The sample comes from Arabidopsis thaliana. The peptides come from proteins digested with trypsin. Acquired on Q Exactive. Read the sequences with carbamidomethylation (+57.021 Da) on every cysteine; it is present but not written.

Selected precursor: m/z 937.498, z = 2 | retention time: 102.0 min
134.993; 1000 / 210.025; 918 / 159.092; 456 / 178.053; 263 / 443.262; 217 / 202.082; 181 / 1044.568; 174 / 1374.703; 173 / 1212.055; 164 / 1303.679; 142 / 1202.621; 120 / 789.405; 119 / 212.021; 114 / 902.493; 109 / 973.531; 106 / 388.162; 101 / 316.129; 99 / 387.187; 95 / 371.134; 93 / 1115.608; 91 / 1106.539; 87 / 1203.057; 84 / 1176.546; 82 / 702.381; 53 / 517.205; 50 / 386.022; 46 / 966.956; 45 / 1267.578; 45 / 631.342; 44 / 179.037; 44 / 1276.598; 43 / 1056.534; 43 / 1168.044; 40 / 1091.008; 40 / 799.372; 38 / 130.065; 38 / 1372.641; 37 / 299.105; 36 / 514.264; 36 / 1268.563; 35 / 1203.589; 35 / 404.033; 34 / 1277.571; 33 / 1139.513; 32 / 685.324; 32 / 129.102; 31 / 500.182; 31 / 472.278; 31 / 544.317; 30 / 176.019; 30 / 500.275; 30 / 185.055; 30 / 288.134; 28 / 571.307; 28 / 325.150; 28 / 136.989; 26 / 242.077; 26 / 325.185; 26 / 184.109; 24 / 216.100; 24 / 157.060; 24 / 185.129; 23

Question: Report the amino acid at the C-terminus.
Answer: Lysine [K].

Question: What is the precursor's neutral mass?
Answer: Result 1872.981 Da; calc: (m/z − 1.00728) × 2.

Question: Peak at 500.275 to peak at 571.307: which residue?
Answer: Peak-to-peak difference 71.032; matches alanine (A), residue mass 71.037.

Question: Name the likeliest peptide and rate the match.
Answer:
1. LASDIATSAAALSASTPAGAK 99%

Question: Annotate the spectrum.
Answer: 129.102 = y1-H2O | 185.129 = b2 | 387.187 = b4 | 443.262 = y5 | 472.278 = a5 | 500.275 = b5 | 544.317 = y6 | 571.307 = b6 | 631.342 = y7 | 702.381 = y8 | 789.405 = y9 | 902.493 = y10 | 973.531 = y11 | 1044.568 = y12 | 1115.608 = y13 | 1202.621 = y14 | 1303.679 = y15 | 1374.703 = y16

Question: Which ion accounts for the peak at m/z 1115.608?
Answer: The identity of the m/z 1115.608 peak is y13: the last 13 residues (AAALSASTPAGAK), charge 1+.

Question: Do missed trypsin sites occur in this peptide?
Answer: No, none.

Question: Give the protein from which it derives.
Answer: Phosphate transporter PHO1 homolog 3 (PHO1;H3, Q6R8G7), residues 186 to 206; it is shared, with other genes numbering 3.